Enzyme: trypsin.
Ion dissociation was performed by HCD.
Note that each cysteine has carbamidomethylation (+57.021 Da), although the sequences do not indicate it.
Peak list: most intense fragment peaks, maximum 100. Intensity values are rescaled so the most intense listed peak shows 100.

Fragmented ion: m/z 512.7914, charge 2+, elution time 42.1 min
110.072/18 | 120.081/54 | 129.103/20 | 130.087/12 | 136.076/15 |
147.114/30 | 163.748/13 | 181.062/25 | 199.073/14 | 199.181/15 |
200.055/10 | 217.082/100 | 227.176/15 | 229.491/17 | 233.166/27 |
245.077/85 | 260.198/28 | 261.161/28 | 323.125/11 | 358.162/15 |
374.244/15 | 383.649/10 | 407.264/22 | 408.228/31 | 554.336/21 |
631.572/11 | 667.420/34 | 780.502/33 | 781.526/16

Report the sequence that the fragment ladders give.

Charge 2+ and m/z 512.7914 put the neutral mass of the precursor at 1023.568 Da.

Starting from water plus a proton (19.018), the y series reads from the C-terminus:
y1 147.114: +128.096 = K
y2 260.198: +113.084 = L/I
y3 407.264: +147.066 = F
y4 554.336: +147.072 = F
y5 667.420: +113.084 = L/I
y6 780.502: +113.082 = L/I
Going from the last y ion to the whole peptide (MH+): 244.07 = a gap, perhaps D + E, or M(+15.99) + P

The b ions, taken from the N-terminus, build up from a proton (1.007):
b2 245.077: +244.070 = a gap, perhaps D + E, or M(+15.99) + P
b3 358.162: +113.085 = L/I

The steps fix [gap 244.070]LLFFLK, where a mass stands for residues that they leave open. Leu and Ile weigh the same, so both are written L.

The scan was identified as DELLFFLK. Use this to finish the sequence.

DE weighs 244.070, for the gap of 244.070.
Calculated mass 1023.564 Da; observed 1023.568 Da.

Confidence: 99%
Ions assigned:
| m/z | ion |
|---|---|
| 120.081 | imm. F |
| 129.103 | y1-H2O |
| 130.087 | y1-NH3 |
| 147.114 | y1 |
| 199.181 | internal-LL-CO |
| 217.082 | a2 |
| 227.176 | internal-LL |
| 233.166 | internal-LF-CO |
| 245.077 | b2 |
| 260.198 | y2 |
| 261.161 | internal-LF |
| 358.162 | b3 |
| 374.244 | internal-LLF |
| 407.264 | y3 |
| 408.228 | internal-LFF |
| 554.336 | y4 |
| 667.420 | y5 |
| 780.502 | y6 |